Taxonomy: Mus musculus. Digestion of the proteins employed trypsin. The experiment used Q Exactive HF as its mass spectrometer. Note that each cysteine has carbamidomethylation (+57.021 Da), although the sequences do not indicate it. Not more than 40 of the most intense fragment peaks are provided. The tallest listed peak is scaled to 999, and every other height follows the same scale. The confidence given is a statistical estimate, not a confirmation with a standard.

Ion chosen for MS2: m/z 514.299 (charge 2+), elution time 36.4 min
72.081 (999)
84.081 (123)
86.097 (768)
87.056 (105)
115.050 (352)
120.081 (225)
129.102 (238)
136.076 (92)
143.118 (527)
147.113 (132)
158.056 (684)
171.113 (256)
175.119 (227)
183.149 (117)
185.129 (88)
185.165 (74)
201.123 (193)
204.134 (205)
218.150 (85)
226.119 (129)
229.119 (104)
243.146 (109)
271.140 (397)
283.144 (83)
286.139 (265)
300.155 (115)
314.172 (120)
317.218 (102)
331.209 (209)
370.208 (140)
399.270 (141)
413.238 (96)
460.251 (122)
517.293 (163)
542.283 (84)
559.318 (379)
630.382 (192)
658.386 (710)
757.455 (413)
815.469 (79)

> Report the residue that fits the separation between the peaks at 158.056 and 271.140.
Gap of 113.084 observed, consistent with residue mass 113.084 for leucine or isoleucine (L/I).

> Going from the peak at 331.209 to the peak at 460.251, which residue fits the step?
Observed difference: 129.042. Matching residue: glutamate (E). Residue mass: 129.043.

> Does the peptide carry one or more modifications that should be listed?
Modified: yes (carbamylation on the N-terminus).

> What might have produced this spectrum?
(carb)-NIVVVEGVR
Estimated confidence: 90%

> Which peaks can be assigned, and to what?
- 72.081: Imm-V
- 86.097: Imm-L/I
- 87.056: Imm-N
- 158.056: b1
- 175.119: y1
- 201.123: int VE-CO
- 229.119: int VE
- 243.146: a2
- 271.140: b2
- 286.139: int VEG
- 331.209: y3
- 370.208: b3
- 460.251: y4
- 559.318: y5
- 658.386: y6
- 757.455: y7

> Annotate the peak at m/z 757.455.
Peak at m/z 757.455, assigned y7: the last 7 residues (VVVEGVR), charge 1+.

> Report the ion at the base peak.
The ion at m/z 72.081 is Imm-V, corresponding to the immonium ion of valine.

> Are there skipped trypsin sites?
None were missed.

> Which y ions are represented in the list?
y1, y3, y4, y5, y6 and y7.